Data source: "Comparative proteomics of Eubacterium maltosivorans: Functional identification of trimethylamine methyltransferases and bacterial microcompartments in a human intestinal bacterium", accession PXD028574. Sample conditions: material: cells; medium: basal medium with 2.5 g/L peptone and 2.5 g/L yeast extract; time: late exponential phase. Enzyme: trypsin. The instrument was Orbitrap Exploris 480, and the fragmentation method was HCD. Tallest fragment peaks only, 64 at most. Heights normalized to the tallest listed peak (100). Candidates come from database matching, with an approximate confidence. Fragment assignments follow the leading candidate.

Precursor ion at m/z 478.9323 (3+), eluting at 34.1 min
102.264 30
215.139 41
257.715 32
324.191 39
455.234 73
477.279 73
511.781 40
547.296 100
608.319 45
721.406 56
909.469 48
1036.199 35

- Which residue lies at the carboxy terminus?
  K, that is, lysine.

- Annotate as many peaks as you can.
  - 215.139: a2
- 324.191: b3-H2O
- 455.234: y8++
- 477.279: y4
- 511.781: y9++
- 547.296: y10++
- 608.319: y5
- 721.406: y6
- 909.469: y8

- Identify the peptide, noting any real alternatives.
  ELVALGMLMSSRK
Confidence: almost certain